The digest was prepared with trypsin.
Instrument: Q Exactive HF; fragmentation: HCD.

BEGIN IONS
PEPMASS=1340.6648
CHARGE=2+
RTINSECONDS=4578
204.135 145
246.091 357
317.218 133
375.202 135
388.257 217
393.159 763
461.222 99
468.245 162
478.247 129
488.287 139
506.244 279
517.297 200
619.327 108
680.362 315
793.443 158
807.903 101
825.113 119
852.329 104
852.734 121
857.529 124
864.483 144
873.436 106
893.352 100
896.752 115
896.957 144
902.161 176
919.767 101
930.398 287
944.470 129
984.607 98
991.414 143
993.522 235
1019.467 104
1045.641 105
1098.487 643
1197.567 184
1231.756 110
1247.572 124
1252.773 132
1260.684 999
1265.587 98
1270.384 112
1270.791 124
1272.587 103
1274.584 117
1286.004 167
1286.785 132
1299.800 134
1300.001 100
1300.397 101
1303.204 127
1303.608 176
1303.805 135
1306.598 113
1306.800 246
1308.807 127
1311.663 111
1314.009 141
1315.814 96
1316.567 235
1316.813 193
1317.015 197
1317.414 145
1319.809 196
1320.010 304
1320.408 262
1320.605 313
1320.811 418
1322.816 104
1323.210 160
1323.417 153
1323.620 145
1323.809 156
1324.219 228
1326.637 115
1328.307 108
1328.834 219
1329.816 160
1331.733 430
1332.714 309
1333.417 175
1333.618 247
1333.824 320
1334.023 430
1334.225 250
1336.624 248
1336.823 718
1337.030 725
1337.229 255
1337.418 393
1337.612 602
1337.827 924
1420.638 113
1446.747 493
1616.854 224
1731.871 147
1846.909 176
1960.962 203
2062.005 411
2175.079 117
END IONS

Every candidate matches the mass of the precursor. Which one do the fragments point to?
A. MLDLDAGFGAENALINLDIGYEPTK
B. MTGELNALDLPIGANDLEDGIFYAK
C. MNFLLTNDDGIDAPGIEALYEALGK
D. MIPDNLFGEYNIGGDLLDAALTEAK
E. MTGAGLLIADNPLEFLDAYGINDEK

Candidate C.

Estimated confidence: 0.99
Explained peaks: {"y2": 204.135, "b2": 246.091, "y3": 317.218, "int. NFL": 375.202, "y4": 388.257, "b3": 393.159, "int. PGIEA": 468.245, "a4": 478.247, "int. NFLL": 488.287, "b4": 506.244, "y5": 517.297, "b5": 619.327, "y6": 680.362, "y7": 793.443, "y8": 864.483, "y9": 993.522, "y12": 1260.684, "y13": 1331.733, "b13": 1420.638, "y14": 1446.747, "y16": 1616.854, "y17": 1731.871, "y18": 1846.909, "y19": 1960.962, "y20": 2062.005, "y21": 2175.079}